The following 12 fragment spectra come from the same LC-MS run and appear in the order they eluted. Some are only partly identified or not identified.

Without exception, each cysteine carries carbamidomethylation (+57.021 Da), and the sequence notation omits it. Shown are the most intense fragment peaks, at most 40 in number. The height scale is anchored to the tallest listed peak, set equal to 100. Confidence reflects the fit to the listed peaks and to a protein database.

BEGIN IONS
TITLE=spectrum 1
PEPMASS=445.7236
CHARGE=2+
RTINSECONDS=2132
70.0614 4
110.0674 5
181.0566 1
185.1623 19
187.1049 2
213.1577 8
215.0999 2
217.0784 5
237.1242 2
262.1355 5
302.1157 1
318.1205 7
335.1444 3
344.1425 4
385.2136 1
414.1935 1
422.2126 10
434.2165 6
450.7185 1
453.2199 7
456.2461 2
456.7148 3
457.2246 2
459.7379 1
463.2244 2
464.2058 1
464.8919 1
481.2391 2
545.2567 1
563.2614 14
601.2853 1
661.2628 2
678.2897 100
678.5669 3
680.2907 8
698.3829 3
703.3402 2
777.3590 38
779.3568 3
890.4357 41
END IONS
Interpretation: IVDEVCR
Confidence: 0.99
What each peak is: a2 = 185.1623, b2 = 213.1577, internal VD = 215.0999, y2-NH3 = 318.1205, y2 = 335.1444, internal VDE = 344.1425, y3 = 434.2165, b4 = 457.2246, y4-H2O = 545.2567, y4 = 563.2614, y5-NH3 = 661.2628, y5 = 678.2897, y6 = 777.3590, precursor = 890.4357

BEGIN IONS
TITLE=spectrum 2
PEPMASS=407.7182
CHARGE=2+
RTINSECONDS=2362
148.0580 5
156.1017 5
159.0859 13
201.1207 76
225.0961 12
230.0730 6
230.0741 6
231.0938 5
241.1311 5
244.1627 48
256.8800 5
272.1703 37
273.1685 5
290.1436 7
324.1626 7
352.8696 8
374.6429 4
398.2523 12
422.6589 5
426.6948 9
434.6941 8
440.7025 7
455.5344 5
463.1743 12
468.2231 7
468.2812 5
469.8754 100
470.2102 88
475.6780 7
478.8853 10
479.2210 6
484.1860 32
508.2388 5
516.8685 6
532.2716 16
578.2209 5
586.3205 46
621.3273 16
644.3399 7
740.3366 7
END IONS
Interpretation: DINDIPK
Confidence: 0.85
Not ruled out: other (0.15)
What each peak is: a2 = 201.1207, y2 = 244.1627, y5 = 586.3205

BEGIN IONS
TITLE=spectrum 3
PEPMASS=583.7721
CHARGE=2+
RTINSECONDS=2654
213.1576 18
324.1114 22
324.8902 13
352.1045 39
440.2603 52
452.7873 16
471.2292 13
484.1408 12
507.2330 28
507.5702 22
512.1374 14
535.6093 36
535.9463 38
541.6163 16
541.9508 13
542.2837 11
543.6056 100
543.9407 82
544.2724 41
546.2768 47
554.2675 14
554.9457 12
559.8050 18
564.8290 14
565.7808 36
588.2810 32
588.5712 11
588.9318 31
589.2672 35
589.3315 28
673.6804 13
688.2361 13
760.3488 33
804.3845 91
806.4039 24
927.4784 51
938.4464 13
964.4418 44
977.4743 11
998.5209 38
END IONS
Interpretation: TTDDFTPDVR
Confidence: 0.60
Not ruled out: other (0.40)
What each peak is: y8 = 964.4418

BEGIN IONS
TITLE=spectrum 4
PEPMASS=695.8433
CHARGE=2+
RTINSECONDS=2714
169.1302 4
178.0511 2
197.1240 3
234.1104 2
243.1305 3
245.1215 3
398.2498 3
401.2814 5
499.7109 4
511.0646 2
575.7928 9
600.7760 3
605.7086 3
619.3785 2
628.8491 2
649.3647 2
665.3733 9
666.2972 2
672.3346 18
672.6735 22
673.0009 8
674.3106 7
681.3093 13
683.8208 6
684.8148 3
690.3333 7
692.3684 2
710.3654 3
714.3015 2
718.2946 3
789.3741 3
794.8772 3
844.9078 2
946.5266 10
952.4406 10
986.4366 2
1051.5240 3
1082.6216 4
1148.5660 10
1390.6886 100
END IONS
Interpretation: LEPVYNDNGEIK
Confidence: 0.90
What each peak is: b2 = 243.1305, y7 = 789.3741, y8 = 952.4406, y9 = 1051.5240, y10 = 1148.5660, precursor = 1390.6886

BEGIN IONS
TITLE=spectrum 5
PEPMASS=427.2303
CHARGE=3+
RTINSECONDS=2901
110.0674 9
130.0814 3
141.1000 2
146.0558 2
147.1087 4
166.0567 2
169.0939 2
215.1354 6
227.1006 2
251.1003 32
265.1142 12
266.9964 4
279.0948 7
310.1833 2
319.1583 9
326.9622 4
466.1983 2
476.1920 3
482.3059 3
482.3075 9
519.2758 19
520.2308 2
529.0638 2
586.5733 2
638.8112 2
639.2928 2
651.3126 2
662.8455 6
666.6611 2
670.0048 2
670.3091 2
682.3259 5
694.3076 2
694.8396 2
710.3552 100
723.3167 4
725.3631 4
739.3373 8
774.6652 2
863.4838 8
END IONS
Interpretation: ESSIIMHPLPR
Confidence: 0.90
What each peak is: y5^2 = 310.1833, y4 = 482.3075, y7 = 863.4838

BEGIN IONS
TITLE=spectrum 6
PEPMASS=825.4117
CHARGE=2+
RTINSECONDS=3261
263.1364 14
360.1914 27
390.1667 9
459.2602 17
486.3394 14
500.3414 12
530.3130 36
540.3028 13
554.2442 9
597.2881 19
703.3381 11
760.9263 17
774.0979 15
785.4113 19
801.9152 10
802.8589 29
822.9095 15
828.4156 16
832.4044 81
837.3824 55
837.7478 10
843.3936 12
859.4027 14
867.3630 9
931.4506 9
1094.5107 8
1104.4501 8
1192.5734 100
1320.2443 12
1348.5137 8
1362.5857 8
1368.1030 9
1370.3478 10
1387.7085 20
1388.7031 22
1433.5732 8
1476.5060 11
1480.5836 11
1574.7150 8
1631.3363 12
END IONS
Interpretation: VYPVPYEVDQDVAR
Confidence: 0.90
What each peak is: b2 = 263.1364, b3 = 360.1914, b4 = 459.2602, y6 = 703.3381, y8 = 931.4506, y9 = 1094.5107

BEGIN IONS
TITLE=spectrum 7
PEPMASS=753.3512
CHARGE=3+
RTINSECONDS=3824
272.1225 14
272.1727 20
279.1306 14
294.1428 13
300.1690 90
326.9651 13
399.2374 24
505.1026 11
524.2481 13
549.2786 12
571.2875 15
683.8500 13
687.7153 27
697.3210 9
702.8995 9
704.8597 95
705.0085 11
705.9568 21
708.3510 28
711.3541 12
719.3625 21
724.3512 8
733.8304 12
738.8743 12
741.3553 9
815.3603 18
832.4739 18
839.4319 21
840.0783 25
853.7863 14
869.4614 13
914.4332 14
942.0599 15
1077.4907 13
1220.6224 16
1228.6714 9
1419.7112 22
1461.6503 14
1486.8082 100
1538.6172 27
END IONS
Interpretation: YPNTEVLNSYYVGEDGFYK
Confidence: 0.60
Not ruled out: other (0.40)
What each peak is: y7 = 815.3603, y8 = 914.4332, y9 = 1077.4907

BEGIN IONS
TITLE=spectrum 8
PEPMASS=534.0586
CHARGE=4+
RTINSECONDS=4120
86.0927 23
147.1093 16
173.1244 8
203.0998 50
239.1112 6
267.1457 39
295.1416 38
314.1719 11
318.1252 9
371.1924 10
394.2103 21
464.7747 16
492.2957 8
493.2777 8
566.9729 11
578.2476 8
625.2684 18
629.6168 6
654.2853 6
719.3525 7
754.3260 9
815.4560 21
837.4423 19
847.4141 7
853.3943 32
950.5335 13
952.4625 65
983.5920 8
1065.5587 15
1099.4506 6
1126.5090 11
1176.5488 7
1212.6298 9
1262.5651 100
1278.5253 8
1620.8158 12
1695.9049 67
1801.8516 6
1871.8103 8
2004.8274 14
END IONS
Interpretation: KHNISIIAWSPLAQGVLTGK
Confidence: 0.60
Not ruled out: other (0.40)
What each peak is: y10^2 = 492.2957, y10 = 983.5920

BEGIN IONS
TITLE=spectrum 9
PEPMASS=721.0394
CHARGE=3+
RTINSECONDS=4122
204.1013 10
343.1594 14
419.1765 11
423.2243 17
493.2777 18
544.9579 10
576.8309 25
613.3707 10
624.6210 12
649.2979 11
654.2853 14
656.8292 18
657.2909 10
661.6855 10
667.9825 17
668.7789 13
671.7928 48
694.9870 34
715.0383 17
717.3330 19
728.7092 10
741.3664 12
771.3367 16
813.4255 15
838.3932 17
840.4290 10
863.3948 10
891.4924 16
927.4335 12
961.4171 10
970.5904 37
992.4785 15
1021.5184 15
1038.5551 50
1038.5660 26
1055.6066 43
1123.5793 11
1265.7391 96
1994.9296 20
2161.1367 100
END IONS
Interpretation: IHELIDLGMTPQEAIDLPR
Confidence: 0.60
Not ruled out: other (0.40)
What each peak is: b4 = 493.2777, y5 = 613.3707, precursor-H2O^3 = 715.0383, b8 = 891.4924, y9 = 1038.5551, b10 = 1123.5793, precursor = 2161.1367

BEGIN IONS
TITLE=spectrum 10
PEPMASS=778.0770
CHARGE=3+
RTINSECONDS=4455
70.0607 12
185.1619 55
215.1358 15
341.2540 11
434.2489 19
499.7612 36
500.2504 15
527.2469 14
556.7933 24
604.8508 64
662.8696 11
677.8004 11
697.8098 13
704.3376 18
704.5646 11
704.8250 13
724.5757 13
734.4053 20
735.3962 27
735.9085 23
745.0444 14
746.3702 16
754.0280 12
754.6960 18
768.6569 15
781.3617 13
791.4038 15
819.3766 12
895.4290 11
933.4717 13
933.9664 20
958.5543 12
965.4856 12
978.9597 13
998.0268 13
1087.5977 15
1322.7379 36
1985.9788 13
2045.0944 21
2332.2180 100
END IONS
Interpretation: STVYLKDPNNLEDEIIEVIK
Confidence: 0.60
Not ruled out: VEDGKAKIMWSEEIIDTIVR (0.15); other (0.25)
What each peak is, assuming the first: y3-H2O = 341.2540, y8 = 958.5543, b17-NH3^2 = 978.9597, y9 = 1087.5977, y17 = 2045.0944, precursor = 2332.2180

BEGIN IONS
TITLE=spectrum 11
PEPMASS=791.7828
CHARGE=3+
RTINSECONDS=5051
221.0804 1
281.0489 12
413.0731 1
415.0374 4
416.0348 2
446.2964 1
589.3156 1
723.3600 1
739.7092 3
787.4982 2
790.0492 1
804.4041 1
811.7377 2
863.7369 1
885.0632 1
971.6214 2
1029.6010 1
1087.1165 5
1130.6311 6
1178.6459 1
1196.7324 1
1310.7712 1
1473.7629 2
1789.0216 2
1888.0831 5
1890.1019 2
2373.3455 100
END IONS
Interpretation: ISDGIVIDHINPGAALEVLSVLK
Confidence: 0.99
What each peak is: y4 = 446.2964, b11^2 = 589.3156, y7 = 787.4982, y9 = 971.6214, y20^2 = 1029.6010, y21^2 = 1087.1165, y22^2 = 1130.6311, y12 = 1196.7324, y13 = 1310.7712, b15 = 1473.7629, y17 = 1789.0216, y18 = 1888.0831, precursor = 2373.3455

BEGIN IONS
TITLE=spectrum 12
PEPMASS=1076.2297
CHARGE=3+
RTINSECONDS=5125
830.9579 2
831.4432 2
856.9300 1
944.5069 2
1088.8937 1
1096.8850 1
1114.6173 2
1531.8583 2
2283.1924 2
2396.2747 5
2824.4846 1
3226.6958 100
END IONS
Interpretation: ISADGVVEKPDVVGAIFGQTEGLLGEELDLR
Confidence: 0.60
Not ruled out: other (0.40)
What each peak is: y8 = 944.5069, y10 = 1114.6173, b23 = 2283.1924, b24 = 2396.2747, b28 = 2824.4846, precursor = 3226.6958

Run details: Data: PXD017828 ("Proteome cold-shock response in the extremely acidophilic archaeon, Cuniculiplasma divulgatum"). The sample is from Cuniculiplasma divulgatum. Sample conditions: strain: S5 (JCM 30642T); material: cells; medium: modified DSMZ medium 88. Enzymatic digestion was performed using trypsin.